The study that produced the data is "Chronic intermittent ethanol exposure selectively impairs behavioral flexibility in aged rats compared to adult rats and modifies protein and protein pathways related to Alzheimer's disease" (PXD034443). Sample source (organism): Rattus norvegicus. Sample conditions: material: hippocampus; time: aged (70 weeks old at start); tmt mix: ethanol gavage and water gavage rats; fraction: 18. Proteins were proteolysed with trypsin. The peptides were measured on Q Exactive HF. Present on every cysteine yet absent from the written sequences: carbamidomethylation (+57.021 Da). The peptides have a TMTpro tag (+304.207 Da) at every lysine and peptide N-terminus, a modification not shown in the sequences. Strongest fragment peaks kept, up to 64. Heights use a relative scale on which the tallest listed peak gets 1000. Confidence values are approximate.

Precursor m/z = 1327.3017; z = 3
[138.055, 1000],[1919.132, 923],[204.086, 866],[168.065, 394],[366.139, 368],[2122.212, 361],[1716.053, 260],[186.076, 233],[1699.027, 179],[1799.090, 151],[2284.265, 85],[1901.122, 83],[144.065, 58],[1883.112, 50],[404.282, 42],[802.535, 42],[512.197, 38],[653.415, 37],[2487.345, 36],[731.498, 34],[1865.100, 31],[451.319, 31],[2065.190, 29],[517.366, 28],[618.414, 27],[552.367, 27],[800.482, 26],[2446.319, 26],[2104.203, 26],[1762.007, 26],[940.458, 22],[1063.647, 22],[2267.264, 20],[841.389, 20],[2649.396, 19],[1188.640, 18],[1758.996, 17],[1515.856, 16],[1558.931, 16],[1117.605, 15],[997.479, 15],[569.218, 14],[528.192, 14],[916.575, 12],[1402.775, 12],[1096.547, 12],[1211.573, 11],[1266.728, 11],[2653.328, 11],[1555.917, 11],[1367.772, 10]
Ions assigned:
mz,ion
451.319,y1
552.367,y2
653.415,y3
800.482,y4
404.282,b1
517.366,b2
618.414,b3
731.498,b4
802.535,b5
916.575,b6
1063.647,b7
138.055,ox HexNAc fragment
144.065,ox HexNAc fragment
168.065,ox HexNAc-2H2O
186.076,ox HexNAc-H2O
204.086,ox HexNAc
366.139,ox HexHexNAc
512.197,ox HexHexNAcFuc
528.192,ox Hex2HexNAc
1716.053,Y0
1919.132,Y1
2065.190,Y1+Fuc
2122.212,Y2
2284.265,Y3
2446.319,Y4
Suggested sequence: VLTLANFTTK with an N-glycan of about 2264 Da, composition not settled (probable, 90%)
Precursor neutral mass: 3978.883 Da